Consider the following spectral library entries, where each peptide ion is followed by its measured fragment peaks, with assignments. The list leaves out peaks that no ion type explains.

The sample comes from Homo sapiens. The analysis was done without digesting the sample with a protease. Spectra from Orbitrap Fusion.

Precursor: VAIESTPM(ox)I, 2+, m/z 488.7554
102.055	3	imm(E)
132.102	14	y1
143.118	37	a2
153.102	10	b2-H2O
171.113	39	b2
215.139	22	y2-CH4SO
279.138	25	y2
284.197	6	b3
312.192	42	y3-CH4SO
314.172	8	int(AIE)
376.190	100	y3
395.230	3	b4-H2O
413.240	14	b4
459.230	3	y4-H2O
482.259	3	b5-H2O
500.271	8	b5
583.309	14	b6-H2O
601.321	8	b6
629.316	9	y6-CH4SO
Confidence in the match: confident, 99%

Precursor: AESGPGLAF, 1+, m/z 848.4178
173.092	16	a2
201.087	18	b2
237.124	13	y2
327.130	15	b4-H2O
481.205	64	b6-H2O
499.215	26	b6
504.283	100	y5
561.304	18	y6
584.305	30	a7
594.289	71	b7-H2O
612.300	35	b7
665.328	32	b8-H2O
683.338	14	b8
830.407	21	precursor-H2O
Confidence in the match: confident, 99%

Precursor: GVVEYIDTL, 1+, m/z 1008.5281
157.098	37	b2
215.139	9	y2-H2O
233.150	16	y2
256.166	100	b3
330.167	46	y3-H2O
357.214	36	a4
367.198	10	b4-H2O
385.209	91	b4
443.252	10	y4-H2O
520.278	53	a5
530.263	11	b5-H2O
548.273	39	b5
Confidence in the match: fairly confident, 95%

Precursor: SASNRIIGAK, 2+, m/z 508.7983
129.102	27	y1-H2O
130.087	19	y1-NH3
147.113	26	y1
159.077	14	b2
200.140	3	y2-H2O
218.151	9	y2
275.172	21	y3
358.185	3	int(SNR)
388.256	7	y4
429.762	8	y8^2
499.228	3	b5-NH3
516.254	30	b5
601.343	11	a6
612.313	2	b6-NH3
629.337	23	b6
714.429	29	a7
742.424	26	b7
754.452	4	y7-NH3
782.423	3	b8-NH3
799.444	46	b8
840.509	5	y8-H2O
841.494	13	y8-NH3
842.489	64	a9
852.471	2	b9-H2O
858.519	58	y8
870.482	42	b9
929.554	10	y9
1016.587	100	precursor
Confidence in the match: confident, 99%